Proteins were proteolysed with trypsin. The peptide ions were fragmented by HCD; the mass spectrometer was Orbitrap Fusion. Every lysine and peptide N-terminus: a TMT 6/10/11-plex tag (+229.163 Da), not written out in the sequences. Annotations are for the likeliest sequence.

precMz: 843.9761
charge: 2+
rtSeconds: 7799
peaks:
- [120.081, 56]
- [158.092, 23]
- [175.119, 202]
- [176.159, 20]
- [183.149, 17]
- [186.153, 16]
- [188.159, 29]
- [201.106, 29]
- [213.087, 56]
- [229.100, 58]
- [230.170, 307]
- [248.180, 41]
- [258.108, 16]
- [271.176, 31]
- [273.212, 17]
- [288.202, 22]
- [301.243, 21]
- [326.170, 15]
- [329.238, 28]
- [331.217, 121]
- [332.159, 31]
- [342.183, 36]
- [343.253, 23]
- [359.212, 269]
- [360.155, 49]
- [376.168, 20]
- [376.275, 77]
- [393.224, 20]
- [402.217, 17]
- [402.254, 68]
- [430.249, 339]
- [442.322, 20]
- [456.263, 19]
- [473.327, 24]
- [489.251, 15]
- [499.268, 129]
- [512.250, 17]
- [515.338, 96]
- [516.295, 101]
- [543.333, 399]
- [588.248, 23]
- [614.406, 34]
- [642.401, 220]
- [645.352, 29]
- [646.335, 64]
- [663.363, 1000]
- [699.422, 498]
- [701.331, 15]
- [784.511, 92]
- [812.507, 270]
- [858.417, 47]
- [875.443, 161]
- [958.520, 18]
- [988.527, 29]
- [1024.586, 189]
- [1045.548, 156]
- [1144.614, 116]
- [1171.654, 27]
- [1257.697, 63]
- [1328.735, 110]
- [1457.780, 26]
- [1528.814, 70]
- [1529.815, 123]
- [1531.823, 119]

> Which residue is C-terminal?
The residue is arginine (R).

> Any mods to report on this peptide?
No reportable modification.

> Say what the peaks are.
y1 (175.119), y2 (288.202), y4 (516.295), y5 (663.363), y7 (875.443), y8 (988.527), y9 (1045.548), y10 (1144.614), y11 (1257.697), y12 (1328.735), b1 (359.212), b2 (430.249), b3 (543.333), b4 (642.401), b5 (699.422), b6 (812.507), b8 (1024.586), b9 (1171.654), y1-NH3 (158.092), y2-NH3 (271.176), y3-NH3 (402.217), y4-NH3 (499.268), y5-NH3 (646.335), y7-NH3 (858.417), a1 (331.217), a2 (402.254), a3 (515.338), a4 (614.406), a6 (784.511), internal PM-CO (201.106), internal PD (213.087), internal PM (229.100), internal IPD (326.170), internal PML (342.183), internal PDF (360.155), internal FPM (376.168), internal FPML (489.251), internal PDFPM (588.248), internal PDFPML (701.331), imm F (120.081), tag ion (230.170)

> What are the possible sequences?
{"EALVGIPDFPMLR": "99%"}

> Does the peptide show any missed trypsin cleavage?
Missed sites: 0.

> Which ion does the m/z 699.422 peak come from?
The ion observed at m/z 699.422 is b5. It represents the first 5 residues (EALVG), charge 1+.